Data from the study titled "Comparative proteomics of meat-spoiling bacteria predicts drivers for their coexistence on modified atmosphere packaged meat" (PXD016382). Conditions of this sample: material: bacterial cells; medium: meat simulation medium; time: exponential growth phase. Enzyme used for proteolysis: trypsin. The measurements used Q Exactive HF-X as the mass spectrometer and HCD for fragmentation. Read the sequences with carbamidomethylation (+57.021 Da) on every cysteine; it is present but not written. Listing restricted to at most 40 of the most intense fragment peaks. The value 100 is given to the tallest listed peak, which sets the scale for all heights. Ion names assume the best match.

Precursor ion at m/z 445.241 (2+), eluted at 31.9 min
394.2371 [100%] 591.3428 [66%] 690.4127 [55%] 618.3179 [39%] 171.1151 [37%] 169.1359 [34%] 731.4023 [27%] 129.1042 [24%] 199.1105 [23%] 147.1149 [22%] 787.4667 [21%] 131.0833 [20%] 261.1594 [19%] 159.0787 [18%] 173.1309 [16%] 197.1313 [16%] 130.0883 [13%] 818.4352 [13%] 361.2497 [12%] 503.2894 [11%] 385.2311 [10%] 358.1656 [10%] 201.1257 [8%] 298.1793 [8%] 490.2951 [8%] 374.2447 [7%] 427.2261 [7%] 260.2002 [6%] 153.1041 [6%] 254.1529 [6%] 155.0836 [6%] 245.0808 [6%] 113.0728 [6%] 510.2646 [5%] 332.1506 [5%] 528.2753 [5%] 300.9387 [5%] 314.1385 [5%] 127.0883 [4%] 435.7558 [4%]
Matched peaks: 147.11: y1 +K, 261.16: y2 +N, 374.24: y3 +I, 503.29: y4 +E, 618.32: y5 +D, 731.40: y6 +L, 818.44: y7 +S, 159.08: b2 +AS, 129.10: y1-H2O, 130.09: y1-NH3, 254.15: b3-H2O, 131.08: a2, 358.17: LDE internal
Sequence: ASLDEINK
Estimated probability: 0.99
Modifications: none | Elemental formula: C37H64N10O15 | Calculated monoisotopic mass: 888.4553 Da | Bonds covered: 7 of 7 | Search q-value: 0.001